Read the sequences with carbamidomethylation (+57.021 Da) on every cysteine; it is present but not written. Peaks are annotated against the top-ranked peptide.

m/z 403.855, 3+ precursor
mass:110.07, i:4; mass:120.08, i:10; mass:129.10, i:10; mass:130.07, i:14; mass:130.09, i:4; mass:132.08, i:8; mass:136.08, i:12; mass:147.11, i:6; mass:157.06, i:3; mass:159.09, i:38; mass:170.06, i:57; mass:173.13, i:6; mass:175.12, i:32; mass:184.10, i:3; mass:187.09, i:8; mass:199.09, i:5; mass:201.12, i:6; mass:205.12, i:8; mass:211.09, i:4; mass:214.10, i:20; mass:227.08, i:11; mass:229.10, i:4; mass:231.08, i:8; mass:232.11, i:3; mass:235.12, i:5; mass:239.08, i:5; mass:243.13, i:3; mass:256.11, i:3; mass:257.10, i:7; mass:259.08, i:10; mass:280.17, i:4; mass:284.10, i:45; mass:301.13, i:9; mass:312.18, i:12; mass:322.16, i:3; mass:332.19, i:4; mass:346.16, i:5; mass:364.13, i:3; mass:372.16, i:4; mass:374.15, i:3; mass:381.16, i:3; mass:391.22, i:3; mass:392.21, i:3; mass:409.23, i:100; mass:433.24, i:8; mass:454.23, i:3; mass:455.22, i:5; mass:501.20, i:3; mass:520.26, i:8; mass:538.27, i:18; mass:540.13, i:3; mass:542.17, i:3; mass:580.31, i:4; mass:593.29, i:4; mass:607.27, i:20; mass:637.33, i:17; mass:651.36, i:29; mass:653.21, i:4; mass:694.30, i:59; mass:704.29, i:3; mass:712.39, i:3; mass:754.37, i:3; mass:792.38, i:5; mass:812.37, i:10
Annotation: y1+ +R (175.12), y2+ +H (312.18), y3+ +P (409.23), y3++ (205.12), y4+ +E (538.27), y5+ +L (651.36), y3-H2O+ (391.22), y3-NH3+ (392.21), y4-H2O+ (520.26), b2-H2O+ (284.10), b3-H2O+ (381.16), b4-NH3+ (542.17), internal PH (235.12), internal LE (243.13), Imm-H (110.07), Imm-W (159.09)
Match: WN[+0.9840]PCLEPHR
Probability correct: 98%
Mods: deamidation on N2 | Elemental formula: C53H76N16O15S | Taxon: Homo sapiens | Neutral mass: 1208.543 Da

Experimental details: Organism: Homo sapiens. The proteins underwent trypsin digestion. Fragmentation type: HCD.